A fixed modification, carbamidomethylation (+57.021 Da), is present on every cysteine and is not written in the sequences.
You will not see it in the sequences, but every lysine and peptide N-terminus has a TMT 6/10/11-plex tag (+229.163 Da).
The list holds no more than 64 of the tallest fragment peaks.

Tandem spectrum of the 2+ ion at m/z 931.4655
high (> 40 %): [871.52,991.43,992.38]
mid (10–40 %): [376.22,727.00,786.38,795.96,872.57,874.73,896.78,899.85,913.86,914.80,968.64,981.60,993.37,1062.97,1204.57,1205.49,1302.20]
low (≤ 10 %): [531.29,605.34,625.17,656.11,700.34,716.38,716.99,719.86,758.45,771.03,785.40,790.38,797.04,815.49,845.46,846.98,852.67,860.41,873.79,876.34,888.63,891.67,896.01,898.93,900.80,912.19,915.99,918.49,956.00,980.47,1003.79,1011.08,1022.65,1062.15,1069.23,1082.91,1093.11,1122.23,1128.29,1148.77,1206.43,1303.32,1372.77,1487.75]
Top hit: CYYCN(deam)GPILDK (fairly confident, 90%)
Theoretical neutral mass: 1860.9156 Da
Precursor mass error: +0.5 ppm
Intensity explained: 41%
Backbone bonds with an ion: 4 of 10
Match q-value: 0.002
Protein's organism: Homo sapiens
Stretches of unproven order: C1-Y3, G6-D10
Ions assigned: b5 = 991.43, y6 = 871.52, b5 iso1 = 992.38, y6 iso1 = 872.57, y1 = 376.22, y7-H2O = 968.64, b7-NH3 = 1128.29, b3 = 716.38, y4-NH3 = 700.34, b4 = 876.34

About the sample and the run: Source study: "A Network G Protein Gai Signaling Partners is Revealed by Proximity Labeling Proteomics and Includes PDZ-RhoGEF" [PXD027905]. Organism of origin: Homo sapiens. Digestion of the proteins employed trypsin. Fragmentation: CID; instrument: Orbitrap Fusion. Fragments were measured at unit resolution, so match them within 0.5 m/z.